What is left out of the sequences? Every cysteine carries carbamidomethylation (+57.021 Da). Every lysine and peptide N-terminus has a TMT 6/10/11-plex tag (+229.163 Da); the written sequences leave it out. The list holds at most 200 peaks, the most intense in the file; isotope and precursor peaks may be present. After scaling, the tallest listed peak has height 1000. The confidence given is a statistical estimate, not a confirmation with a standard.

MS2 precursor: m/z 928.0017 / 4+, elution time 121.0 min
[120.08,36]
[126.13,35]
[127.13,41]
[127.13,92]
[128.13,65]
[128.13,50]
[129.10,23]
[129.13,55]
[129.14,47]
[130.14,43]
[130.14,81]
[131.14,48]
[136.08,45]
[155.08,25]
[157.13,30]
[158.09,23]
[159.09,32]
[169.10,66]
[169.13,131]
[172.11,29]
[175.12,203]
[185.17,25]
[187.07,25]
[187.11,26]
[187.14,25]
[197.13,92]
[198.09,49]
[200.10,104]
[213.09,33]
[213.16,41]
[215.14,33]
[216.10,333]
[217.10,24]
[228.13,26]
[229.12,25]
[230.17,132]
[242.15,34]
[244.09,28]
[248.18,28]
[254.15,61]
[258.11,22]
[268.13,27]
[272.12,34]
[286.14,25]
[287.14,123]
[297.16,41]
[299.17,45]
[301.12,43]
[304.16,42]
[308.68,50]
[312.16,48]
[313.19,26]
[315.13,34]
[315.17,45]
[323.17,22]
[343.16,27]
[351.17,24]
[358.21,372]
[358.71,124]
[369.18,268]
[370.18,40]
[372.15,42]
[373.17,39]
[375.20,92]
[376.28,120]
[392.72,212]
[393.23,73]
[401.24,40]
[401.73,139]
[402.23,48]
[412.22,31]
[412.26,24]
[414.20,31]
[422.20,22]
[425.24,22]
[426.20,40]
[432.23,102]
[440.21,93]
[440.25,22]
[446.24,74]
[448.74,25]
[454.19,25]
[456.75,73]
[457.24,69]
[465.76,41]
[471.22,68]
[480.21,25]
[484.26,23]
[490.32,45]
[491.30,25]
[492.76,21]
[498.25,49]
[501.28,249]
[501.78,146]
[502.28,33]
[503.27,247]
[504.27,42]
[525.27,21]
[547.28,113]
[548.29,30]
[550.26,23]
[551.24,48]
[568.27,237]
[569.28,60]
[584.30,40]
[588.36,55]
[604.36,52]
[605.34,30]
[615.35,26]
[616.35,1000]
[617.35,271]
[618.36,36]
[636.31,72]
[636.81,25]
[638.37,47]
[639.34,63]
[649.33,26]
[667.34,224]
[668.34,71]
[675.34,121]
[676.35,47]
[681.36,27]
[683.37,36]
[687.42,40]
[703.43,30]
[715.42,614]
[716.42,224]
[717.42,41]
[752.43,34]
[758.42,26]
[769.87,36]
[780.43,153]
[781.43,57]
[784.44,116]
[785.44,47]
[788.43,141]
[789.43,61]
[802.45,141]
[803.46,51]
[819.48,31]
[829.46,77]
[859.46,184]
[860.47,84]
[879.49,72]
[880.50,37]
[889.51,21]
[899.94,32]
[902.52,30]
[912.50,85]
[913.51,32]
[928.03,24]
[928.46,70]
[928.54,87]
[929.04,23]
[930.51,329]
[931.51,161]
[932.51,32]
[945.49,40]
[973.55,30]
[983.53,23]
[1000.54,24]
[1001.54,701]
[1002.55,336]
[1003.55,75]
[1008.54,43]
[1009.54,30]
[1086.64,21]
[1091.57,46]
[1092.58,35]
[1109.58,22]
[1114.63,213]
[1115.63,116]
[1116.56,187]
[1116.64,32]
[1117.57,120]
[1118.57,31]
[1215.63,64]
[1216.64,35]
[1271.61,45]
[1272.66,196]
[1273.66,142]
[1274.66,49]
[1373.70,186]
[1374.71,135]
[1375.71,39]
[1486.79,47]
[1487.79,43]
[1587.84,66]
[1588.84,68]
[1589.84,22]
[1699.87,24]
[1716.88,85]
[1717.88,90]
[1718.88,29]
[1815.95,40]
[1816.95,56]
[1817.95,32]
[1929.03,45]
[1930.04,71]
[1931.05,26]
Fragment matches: y1 at 175.12, y2 at 304.16, y3 at 375.20, y4 at 446.24, y5 at 547.28, y6 at 675.34, y7 at 788.43, y8 at 859.46, y9^2+ at 465.76, y10^2+ at 501.28, y11 at 1116.56, y12 at 1215.63, y13 at 1272.66, y14 at 1373.70, y15 at 1486.79, y16 at 1587.84, y17 at 1716.88, y18 at 1815.95, y19 at 1929.03, b2 at 432.23, b3 at 503.27, b4 at 616.35, b5 at 715.42, b6 at 802.45, b7 at 930.51, b8 at 1001.54, b9 at 1114.63, y1-NH3 at 158.09, y2-NH3 at 287.14, y9-H2O^2+ at 456.75, y9-NH3^2+ at 457.24, y10-NH3^2+ at 492.76, y17-NH3 at 1699.87, b6-H2O at 784.44, b7-H2O at 912.50, b8-H2O at 983.53, a4 at 588.36, a5 at 687.42, a7 at 902.52, a8 at 973.55, a9 at 1086.64, internal VS-H2O at 169.10, internal PV-CO at 169.13, internal QA-CO at 172.11, internal LV-CO at 185.17, internal DA at 187.07, internal VS at 187.11, internal TL-CO at 187.14, internal PV at 197.13, internal SQ-H2O at 198.09, internal QA at 200.10, internal LV at 213.16, internal TL at 215.14, internal SQ at 216.10, internal QV at 228.13, internal VE at 229.12, internal LQ at 242.15, internal GDA at 244.09, internal PVG at 254.15, internal DAA at 258.11, internal VGD at 272.12, internal VDA at 286.14, internal VSQ-H2O at 297.16, internal AQV at 299.17, internal QAI at 313.19, internal DAQ at 315.13, internal VSQ at 315.17, internal VGDA at 343.16, internal PVGD at 369.18, internal GDAQ at 372.15, internal TGVD at 373.17, internal AQVL at 412.26, internal DAQV at 414.20, internal PVGDA at 440.21, internal PVGDAQ at 568.27, tag ion at 230.17, tag reporter at 126.13, tag reporter at 127.13, tag reporter at 127.13, tag reporter at 128.13, tag reporter at 128.13, tag reporter at 129.13, tag reporter at 129.14, tag reporter at 130.14, tag reporter at 130.14, tag reporter at 131.14, internal SQ M+1 at 217.10, internal PVGD M+1 at 370.18, y10^2+ M+1 at 501.78, y10^2+ M+2 at 502.28, b3 M+1 at 504.27, y5 M+1 at 548.29, internal PVGDAQ M+1 at 569.28, b4 M+1 at 617.35, b4 M+2 at 618.36, y6 M+1 at 676.35, b5 M+1 at 716.42, b5 M+2 at 717.42, b6-H2O M+1 at 785.44, y7 M+1 at 789.43, b6 M+1 at 803.46, y8 M+1 at 860.47, b7-H2O M+1 at 913.51, b7 M+1 at 931.51, b7 M+2 at 932.51, b8 M+1 at 1002.55, b8 M+2 at 1003.55, b9 M+1 at 1115.63, b9 M+2 at 1116.64, y11 M+1 at 1117.57, y11 M+2 at 1118.57, y12 M+1 at 1216.64, y13 M+1 at 1273.66, y13 M+2 at 1274.66, y14 M+1 at 1374.71, y14 M+2 at 1375.71, y15 M+1 at 1487.79, y16 M+1 at 1588.84, y16 M+2 at 1589.84, y17 M+1 at 1717.88, y17 M+2 at 1718.88, y18 M+1 at 1816.95, y18 M+2 at 1817.95, y19 M+1 at 1930.04, y19 M+2 at 1931.05
Top hit: SDALVSQAIPVGDAQVLVETLTGVDAAALQTAAER (99%)
Chemical formula: C157[13C]4H271N42[15N]O56
Theoretical neutral mass: 3707.9784 Da
Precursor mass error: -0.2 ppm
Matched intensity: 75%
Bonds covered: 27 of 34
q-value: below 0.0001

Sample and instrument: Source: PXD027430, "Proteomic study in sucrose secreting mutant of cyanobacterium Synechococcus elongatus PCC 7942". The material is from Synechococcus elongatus PCC 7942 = FACHB-805. Sample details: strain: PCC 7942. The proteins underwent trypsin digestion. Data acquired on Q Exactive HF.